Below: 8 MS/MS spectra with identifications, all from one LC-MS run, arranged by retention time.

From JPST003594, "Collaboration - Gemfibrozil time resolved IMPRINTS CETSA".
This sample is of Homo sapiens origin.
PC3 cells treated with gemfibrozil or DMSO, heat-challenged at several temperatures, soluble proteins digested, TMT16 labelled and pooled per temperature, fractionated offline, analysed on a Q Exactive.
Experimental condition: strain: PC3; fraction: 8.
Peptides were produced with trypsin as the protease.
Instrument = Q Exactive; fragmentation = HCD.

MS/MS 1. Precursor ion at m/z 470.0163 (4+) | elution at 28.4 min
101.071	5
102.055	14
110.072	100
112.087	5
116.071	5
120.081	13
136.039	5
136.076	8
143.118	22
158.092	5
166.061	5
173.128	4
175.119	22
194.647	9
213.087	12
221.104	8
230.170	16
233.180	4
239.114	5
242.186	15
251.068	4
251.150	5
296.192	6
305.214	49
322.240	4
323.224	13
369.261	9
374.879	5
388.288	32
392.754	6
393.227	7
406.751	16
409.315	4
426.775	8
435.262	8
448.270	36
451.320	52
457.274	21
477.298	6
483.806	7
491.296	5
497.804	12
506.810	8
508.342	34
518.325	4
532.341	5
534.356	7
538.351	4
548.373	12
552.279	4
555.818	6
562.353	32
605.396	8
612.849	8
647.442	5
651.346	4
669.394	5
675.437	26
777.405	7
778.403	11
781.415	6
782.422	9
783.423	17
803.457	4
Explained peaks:
451.320 → y1
538.351 → y2
369.261 → b1++
426.775 → b2++
491.296 → b3++
555.818 → b4++
102.055 → imm E
305.214 → cleaved tag
Top hit: [TMTpro]-K[TMTpro]DEENDSK[TMTpro] (90%)

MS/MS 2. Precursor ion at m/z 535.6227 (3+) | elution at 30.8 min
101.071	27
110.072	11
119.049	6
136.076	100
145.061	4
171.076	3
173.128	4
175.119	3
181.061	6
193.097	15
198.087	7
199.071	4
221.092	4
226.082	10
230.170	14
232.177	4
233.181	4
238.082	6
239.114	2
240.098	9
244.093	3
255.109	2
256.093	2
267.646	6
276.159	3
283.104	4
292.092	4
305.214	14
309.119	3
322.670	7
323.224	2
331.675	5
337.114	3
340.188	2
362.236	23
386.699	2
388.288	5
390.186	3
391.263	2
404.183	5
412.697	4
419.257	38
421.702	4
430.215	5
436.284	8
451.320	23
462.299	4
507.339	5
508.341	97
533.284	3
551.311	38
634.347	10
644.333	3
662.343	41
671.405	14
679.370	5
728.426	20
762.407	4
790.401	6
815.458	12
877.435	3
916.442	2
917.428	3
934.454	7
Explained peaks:
451.320 → y1
508.341 → y2
671.405 → y3
728.426 → y4
815.458 → y5
362.236 → b1
419.257 → b2
662.343 → b4
790.401 → b5
877.435 → b6
934.454 → b7
644.333 → b4-H2O
916.442 → b7-H2O
917.428 → b7-NH3
391.263 → a2
634.347 → a4
762.407 → a5
145.061 → internal SG
193.097 → internal GY-CO
221.092 → internal GY
244.093 → internal DQ
101.071 → imm Q
136.076 → imm Y
305.214 → cleaved tag
Top hit: [TMTpro]-GGDQQSGYGK[TMTpro] (99%)

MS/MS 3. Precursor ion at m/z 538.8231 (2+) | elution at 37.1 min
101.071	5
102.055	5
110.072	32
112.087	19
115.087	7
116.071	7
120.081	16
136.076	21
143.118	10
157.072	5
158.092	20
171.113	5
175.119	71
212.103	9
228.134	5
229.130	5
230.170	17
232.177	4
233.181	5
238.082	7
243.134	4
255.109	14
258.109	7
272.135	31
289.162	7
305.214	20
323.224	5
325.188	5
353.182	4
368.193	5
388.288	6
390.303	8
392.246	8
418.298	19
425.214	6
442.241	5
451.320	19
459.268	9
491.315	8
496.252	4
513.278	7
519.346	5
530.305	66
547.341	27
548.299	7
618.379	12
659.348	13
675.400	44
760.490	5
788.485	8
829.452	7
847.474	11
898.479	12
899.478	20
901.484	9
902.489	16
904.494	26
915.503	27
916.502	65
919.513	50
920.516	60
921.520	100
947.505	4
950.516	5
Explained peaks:
175.119 → y1
289.162 → y2
459.268 → y4
530.305 → y5
659.348 → y6
418.298 → b1
547.341 → b2
618.379 → b3
675.400 → b4
788.485 → b5
158.092 → y1-NH3
272.135 → y2-NH3
442.241 → y4-NH3
513.278 → y5-NH3
390.303 → a1
519.346 → a2
760.490 → a5
258.109 → internal EAG
102.055 → imm E
112.087 → imm R-NH3
305.214 → cleaved tag
Top hit: [TMTpro]-LEAGLNR (99%)

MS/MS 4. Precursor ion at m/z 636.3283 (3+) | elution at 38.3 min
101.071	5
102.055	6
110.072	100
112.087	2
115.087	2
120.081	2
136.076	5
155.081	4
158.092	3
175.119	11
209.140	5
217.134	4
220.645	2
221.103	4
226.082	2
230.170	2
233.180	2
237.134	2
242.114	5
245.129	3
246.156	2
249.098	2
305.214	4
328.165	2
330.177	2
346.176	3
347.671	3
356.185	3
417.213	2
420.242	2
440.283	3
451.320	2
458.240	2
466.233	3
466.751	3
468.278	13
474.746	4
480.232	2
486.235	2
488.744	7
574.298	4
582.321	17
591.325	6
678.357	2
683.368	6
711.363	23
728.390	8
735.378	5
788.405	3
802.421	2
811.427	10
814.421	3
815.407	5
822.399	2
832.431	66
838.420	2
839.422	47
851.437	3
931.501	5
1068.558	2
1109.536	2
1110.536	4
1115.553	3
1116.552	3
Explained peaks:
175.119 → y1
246.156 → y2
591.325 → y5
678.357 → y6
735.378 → y7
832.431 → y8
931.501 → y9
1068.558 → y10
468.278 → b1
582.321 → b2
711.363 → b3
839.422 → b4
488.744 → b5++
158.092 → y1-NH3
330.177 → y3-NH3
574.298 → y5-NH3
814.421 → y8-H2O
815.407 → y8-NH3
822.399 → b4-NH3
480.232 → b5-NH3++
440.283 → a1
683.368 → a3
811.427 → a4
155.081 → internal PG
209.140 → internal HV-CO
217.134 → internal PF-CO
237.134 → internal HV
242.114 → internal PGS
245.129 → internal PF
328.165 → internal PFT-H2O
346.176 → internal PFT
417.213 → internal PFTA
486.235 → internal PGSPF
101.071 → imm Q
102.055 → imm E
110.072 → imm H
112.087 → imm R-NH3
120.081 → imm F
136.076 → imm Y
305.214 → cleaved tag
Top hit: [TMTpro]-YNEQHVPGSPFTAR (99%)

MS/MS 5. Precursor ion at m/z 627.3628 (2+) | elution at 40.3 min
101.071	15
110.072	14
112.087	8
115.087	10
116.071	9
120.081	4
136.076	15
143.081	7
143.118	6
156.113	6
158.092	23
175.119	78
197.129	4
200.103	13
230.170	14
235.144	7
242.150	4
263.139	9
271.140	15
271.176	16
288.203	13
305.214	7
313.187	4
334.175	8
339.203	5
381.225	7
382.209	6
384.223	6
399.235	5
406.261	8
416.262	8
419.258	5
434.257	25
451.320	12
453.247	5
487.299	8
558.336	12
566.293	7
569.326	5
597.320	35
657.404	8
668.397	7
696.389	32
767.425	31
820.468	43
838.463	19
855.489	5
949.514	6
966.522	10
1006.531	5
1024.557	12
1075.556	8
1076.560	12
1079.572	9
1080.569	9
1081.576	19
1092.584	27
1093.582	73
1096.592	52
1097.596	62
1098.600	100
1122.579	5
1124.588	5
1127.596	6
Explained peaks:
175.119 → y1
288.203 → y2
416.262 → y3
487.299 → y4
558.336 → y5
657.404 → y6
820.468 → y7
434.257 → b1
597.320 → b2
696.389 → b3
767.425 → b4
838.463 → b5
966.522 → b6
158.092 → y1-NH3
271.176 → y2-NH3
399.235 → y3-NH3
406.261 → a1
569.326 → a2
668.397 → a3
242.150 → internal VAA
271.140 → internal AAQ
313.187 → internal AQL
334.175 → internal YVA
384.223 → internal AAQL
101.071 → imm Q
112.087 → imm R-NH3
136.076 → imm Y
305.214 → cleaved tag
Top hit: [TMTpro]-EYVAAQLR (99%)

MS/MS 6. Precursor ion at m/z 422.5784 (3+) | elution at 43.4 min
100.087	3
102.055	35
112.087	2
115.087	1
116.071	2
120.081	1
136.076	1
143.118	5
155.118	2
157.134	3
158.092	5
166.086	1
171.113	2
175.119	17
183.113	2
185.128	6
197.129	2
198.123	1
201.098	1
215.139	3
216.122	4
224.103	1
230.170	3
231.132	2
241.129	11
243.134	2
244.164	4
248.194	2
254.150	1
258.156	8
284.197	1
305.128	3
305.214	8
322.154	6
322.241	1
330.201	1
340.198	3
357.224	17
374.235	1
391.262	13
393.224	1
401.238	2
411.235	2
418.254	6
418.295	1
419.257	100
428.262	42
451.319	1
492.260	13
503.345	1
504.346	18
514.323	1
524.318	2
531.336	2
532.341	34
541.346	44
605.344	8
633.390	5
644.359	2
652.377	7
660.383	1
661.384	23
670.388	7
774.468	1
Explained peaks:
175.119 → y1
322.154 → y2
492.260 → y4
605.344 → y5
419.257 → b1
532.341 → b2
661.384 → b3
774.468 → b4
158.092 → y1-NH3
258.156 → y2-CH4SO
305.128 → y2-NH3
357.224 → y3-CH4SO
428.262 → y4-CH4SO
541.346 → y5-CH4SO
670.388 → y6-CH4SO
644.359 → b3-NH3
391.262 → a1
504.346 → a2
633.390 → a3
143.118 → internal AV-CO
157.134 → internal LA-CO
171.113 → internal AV
185.128 → internal LA
215.139 → internal IE-CO
243.134 → internal IE
284.197 → internal LAV
102.055 → imm E
112.087 → imm R-NH3
305.214 → cleaved tag
Top hit: [TMTpro]-NIELAVM[Oxidation]R (99%)

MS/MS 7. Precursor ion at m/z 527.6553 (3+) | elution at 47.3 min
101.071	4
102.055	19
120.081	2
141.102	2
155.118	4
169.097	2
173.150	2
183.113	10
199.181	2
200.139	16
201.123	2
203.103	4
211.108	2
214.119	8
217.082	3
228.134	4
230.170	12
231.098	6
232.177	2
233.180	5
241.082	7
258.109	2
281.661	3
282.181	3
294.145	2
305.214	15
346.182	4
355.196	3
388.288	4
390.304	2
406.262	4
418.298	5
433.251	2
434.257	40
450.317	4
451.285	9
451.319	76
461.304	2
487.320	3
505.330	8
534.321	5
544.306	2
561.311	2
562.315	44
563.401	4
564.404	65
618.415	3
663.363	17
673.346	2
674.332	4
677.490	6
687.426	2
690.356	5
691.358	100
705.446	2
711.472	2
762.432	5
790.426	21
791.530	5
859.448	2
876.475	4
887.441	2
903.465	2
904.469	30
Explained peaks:
451.319 → y1
564.404 → y2
677.490 → y3
791.530 → y4
434.257 → b1
562.315 → b2
691.358 → b3
790.426 → b4
904.469 → b5
544.306 → b2-H2O
673.346 → b3-H2O
674.332 → b3-NH3
887.441 → b5-NH3
406.262 → a1
534.321 → a2
663.363 → a3
762.432 → a4
876.475 → a5
200.139 → internal NI-CO
214.119 → internal VN
228.134 → internal NI
258.109 → internal QE
101.071 → imm Q
102.055 → imm E
305.214 → cleaved tag
Top hit: [TMTpro]-EQEVNILK[TMTpro] (99%)

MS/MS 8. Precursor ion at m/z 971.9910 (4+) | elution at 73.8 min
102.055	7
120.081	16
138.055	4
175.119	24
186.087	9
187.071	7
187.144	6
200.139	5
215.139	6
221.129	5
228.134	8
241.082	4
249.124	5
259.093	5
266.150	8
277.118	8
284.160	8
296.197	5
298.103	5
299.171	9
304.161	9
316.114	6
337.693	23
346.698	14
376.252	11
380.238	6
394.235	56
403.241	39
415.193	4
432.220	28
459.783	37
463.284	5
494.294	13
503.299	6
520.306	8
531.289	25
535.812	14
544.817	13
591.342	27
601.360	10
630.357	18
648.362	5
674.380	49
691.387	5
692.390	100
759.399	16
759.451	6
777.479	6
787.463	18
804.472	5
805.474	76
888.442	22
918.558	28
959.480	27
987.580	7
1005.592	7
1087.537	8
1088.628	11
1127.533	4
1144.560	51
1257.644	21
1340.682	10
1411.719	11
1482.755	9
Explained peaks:
175.119 → y1
304.161 → y2
432.220 → y3
531.289 → y4
266.150 → y4++
630.357 → y5
759.399 → y6
888.442 → y7
959.480 → y8
1087.537 → y9
1144.560 → y10
1257.644 → y11
376.252 → b1
463.284 → b2
520.306 → b3
591.342 → b4
692.390 → b5
805.474 → b6
918.558 → b7
1005.592 → b8
415.193 → y3-NH3
1127.533 → y10-NH3
1340.682 → y12-CH4SO
1411.719 → y13-CH4SO
1482.755 → y14-CH4SO
674.380 → b5-H2O
787.463 → b6-H2O
987.580 → b8-H2O
1088.628 → b9-H2O
777.479 → a6
186.087 → internal AN
187.071 → internal EG
187.144 → internal TI-CO
200.139 → internal NL-CO
215.139 → internal TI
221.129 → internal TF-CO
228.134 → internal NL
241.082 → internal EE-H2O
249.124 → internal TF
259.093 → internal EE
277.118 → internal FE
298.103 → internal EGE-H2O
299.171 → internal LAN
316.114 → internal EGE
102.055 → imm E
120.081 → imm F
Top hit: [TMTpro]-ASGATILSTLANLEGEETFEAAM[Oxidation]LGQAEEVVQER (99%)